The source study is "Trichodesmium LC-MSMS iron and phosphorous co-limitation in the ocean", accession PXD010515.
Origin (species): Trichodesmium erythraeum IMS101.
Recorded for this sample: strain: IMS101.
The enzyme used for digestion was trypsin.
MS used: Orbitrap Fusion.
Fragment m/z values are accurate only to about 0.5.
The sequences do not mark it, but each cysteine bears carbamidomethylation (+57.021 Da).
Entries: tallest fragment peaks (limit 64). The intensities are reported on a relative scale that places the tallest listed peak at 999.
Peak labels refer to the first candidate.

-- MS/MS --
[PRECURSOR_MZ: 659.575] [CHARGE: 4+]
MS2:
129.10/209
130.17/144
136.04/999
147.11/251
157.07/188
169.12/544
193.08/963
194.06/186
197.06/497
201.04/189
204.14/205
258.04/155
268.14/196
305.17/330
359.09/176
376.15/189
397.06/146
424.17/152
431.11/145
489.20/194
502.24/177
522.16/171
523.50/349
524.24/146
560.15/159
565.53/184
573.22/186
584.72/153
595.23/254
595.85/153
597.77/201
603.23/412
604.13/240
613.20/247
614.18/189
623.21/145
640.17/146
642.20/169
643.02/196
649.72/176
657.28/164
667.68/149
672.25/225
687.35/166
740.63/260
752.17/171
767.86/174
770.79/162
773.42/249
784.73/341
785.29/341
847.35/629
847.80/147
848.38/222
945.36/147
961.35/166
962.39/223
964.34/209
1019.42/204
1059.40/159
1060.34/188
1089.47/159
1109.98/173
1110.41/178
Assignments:
  129.10 y1-18
  136.04 immonium Y
  147.11 y1
  193.08 a2
  204.14 y2
  305.17 y3
  376.15 y4
  489.20 y5
  603.23 y6
  847.35 y8
  961.35 y9
  1089.47 y10
  1109.98 y20^2
Candidate sequences: {"GYPVAEEDKVSYHAQNPFNLATGK": 0.99}
Chemical formula: C118H175N31O38; Share of listed intensity explained: 32%; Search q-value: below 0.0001; Protein match: 1-deoxy-D-xylulose-5-phosphate synthase (dxs, Q10ZY2); Location: 286-309; Organism: Trichodesmium erythraeum; Observed mass: 2634.271 Da